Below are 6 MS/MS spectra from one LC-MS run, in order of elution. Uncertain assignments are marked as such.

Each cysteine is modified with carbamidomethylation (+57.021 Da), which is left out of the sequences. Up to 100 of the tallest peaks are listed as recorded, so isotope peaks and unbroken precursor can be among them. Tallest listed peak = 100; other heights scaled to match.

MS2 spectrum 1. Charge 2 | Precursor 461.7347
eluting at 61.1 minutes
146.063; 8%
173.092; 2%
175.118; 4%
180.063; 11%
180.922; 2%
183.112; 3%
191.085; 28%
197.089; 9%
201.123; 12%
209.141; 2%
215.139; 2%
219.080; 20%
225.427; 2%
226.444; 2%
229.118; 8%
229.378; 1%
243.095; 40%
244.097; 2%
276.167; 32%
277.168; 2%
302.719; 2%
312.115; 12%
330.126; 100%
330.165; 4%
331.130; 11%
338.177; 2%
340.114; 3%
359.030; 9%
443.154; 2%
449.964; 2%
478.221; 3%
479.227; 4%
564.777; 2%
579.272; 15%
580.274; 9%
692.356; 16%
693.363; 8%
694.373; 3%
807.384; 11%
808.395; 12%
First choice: no reliable match
Measured neutral mass: 921.455 Da

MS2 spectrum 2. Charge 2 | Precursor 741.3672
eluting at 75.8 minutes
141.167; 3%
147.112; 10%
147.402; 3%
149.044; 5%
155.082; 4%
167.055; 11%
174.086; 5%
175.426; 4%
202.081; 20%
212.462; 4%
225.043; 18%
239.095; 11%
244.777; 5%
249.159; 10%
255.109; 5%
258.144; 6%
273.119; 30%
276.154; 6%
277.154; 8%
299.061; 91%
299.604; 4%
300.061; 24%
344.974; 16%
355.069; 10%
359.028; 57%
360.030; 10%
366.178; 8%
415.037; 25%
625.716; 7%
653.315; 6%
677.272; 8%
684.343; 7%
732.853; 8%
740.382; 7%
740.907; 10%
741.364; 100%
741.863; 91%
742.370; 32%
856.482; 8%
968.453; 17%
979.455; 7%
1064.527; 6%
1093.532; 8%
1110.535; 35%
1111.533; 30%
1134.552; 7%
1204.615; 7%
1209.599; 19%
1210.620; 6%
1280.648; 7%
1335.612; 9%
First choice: no peptide assigned
Measured neutral mass: 1480.720 Da

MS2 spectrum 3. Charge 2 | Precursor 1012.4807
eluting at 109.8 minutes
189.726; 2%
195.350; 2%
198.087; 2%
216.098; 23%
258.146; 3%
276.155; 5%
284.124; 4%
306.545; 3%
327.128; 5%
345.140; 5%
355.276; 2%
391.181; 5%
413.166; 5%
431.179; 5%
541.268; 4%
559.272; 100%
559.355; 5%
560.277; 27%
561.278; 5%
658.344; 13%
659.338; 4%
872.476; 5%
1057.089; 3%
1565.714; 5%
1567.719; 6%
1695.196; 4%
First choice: unassigned
Measured neutral mass: 2022.947 Da

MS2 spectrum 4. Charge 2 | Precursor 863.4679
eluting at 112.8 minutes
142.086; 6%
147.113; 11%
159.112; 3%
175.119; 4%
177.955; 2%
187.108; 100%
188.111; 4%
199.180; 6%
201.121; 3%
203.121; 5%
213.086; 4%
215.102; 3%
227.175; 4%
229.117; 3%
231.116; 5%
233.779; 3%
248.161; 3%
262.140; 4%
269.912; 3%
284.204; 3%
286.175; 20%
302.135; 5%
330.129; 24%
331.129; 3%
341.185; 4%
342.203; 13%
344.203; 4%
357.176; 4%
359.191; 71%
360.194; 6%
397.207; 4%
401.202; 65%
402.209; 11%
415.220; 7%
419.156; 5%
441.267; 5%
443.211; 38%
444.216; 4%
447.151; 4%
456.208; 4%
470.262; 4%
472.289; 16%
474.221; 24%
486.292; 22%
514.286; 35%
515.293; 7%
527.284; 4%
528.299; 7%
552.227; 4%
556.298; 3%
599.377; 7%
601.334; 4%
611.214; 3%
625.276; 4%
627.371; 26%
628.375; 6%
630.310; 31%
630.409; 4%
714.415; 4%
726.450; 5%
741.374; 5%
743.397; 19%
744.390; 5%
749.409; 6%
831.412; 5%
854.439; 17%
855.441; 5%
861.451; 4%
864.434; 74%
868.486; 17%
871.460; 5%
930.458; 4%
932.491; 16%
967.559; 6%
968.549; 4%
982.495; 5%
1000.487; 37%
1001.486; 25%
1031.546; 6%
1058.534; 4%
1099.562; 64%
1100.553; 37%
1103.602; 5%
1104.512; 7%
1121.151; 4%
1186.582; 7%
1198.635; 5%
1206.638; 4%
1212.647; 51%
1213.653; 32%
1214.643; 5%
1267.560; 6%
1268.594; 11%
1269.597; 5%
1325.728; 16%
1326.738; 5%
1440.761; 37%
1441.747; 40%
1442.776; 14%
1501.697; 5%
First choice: unassigned
Measured neutral mass: 1724.921 Da

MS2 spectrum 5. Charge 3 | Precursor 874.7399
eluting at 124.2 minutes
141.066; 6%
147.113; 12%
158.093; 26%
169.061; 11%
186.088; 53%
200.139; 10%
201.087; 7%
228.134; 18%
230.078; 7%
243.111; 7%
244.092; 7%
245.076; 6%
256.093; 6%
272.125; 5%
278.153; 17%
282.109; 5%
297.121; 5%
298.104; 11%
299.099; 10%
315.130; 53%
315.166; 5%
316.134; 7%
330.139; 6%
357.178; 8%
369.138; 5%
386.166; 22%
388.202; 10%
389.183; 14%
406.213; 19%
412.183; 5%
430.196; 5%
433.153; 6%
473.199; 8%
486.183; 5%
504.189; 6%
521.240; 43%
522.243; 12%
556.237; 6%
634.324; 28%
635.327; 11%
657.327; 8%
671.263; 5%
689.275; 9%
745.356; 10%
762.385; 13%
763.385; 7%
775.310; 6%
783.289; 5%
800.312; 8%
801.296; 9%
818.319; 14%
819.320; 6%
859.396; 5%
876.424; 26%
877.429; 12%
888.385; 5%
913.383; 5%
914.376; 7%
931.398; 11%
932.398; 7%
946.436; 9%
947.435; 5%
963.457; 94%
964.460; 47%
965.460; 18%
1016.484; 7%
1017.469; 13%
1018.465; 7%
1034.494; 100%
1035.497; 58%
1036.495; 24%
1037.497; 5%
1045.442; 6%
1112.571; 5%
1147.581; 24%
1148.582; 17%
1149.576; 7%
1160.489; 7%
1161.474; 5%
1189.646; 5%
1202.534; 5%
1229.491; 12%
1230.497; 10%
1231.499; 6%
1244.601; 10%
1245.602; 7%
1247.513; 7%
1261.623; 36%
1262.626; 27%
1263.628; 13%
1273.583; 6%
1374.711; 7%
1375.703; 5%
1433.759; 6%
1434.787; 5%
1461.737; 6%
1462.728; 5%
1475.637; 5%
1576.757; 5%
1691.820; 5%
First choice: unknown
Measured neutral mass: 2621.198 Da

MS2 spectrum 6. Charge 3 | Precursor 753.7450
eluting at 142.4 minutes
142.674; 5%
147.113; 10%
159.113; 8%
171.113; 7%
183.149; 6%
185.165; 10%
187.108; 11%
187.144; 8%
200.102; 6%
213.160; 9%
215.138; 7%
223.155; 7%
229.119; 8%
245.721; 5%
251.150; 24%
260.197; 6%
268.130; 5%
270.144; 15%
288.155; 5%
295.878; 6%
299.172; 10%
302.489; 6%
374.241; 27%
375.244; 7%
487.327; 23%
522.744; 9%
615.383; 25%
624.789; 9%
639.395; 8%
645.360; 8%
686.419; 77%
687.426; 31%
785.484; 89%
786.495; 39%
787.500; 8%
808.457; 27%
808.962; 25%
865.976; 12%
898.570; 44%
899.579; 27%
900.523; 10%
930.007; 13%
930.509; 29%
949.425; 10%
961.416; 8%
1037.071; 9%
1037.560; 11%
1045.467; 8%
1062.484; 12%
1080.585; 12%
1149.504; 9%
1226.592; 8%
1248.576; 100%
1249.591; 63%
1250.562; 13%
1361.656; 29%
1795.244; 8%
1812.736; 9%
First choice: unknown
Measured neutral mass: 2258.213 Da

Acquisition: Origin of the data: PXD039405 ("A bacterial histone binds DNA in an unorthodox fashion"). Conditions of this sample: organism: Bdellovibrio bacteriovorus; material: cells; extract: whole cell extract; method: Q Exactive, HCD, 120 min gradient. Proteolysis was carried out with trypsin. Spectra were acquired by HCD fragmentation.